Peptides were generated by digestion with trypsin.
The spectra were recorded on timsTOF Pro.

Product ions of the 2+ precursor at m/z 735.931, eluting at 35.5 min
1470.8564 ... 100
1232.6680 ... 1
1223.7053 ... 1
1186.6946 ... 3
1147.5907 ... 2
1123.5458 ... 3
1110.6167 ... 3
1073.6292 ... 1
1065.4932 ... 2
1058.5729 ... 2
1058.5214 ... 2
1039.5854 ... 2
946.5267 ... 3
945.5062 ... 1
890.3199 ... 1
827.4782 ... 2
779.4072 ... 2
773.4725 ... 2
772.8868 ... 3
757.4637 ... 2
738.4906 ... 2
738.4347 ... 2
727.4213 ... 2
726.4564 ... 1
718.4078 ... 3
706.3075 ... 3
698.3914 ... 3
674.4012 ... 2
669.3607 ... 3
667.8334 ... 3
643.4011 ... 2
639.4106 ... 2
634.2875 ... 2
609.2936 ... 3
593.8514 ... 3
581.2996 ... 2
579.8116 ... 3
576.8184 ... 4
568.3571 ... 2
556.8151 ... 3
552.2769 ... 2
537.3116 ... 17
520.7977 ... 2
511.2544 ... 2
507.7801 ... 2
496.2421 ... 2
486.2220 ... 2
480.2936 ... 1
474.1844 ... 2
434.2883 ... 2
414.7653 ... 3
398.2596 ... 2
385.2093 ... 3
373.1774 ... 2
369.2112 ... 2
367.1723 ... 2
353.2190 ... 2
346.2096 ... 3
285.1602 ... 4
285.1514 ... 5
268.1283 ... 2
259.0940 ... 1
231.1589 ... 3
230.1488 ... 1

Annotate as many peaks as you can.
674.4012 (y6) | 773.4725 (y7) | 1073.6292 (y10) | 537.3116 (y10 2+) | 1186.6946 (y11) | 593.8514 (y11 2+) | 643.4011 (y12 2+) | 285.1514 (b3) | 698.3914 (b7) | 1039.5854 (b10) | 1110.6167 (b11) | 1223.7053 (b12) | 230.1488 (y2-H2O) | 268.1283 (b3-NH3) | 727.4213 (parent-NH3 2+) | 1470.8564 (parent)

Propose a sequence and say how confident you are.
GQVLKGDVLEAITK
Assignment confidence: 99%